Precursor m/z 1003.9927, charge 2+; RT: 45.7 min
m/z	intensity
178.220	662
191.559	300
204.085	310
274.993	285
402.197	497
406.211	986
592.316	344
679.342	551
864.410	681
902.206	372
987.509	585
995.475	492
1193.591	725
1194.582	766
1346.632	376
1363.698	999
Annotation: 406.211 (y4) | 592.316 (y6) | 679.342 (y7) | 864.410 (y9) | 1193.591 (y12) | 1363.698 (y14) | 402.197 (b4) | 995.475 (precursor-NH3 2+)
Suggested sequence: GDKTNQGISELNASSVGMAK
Posterior probability: 0.90
Molecular formula: C81H139N25O32S; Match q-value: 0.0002; Protein match: Phosphorylase b kinase regulatory subunit alpha, skeletal muscle isoform (PHKA1, P46020); Position in protein: 187-206; Protein's organism: Homo sapiens; Observed mass: 2005.971 Da

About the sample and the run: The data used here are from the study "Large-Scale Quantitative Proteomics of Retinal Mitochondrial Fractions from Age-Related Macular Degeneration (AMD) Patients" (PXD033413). The sample under study is from Homo sapiens. Sample details: material: retinal pigment epithelium, organelle-enriched fraction; clinical group: no AMD (Minnesota Grading System stage 1). Digestion: trypsin. The spectra were recorded on Orbitrap Fusion Lumos.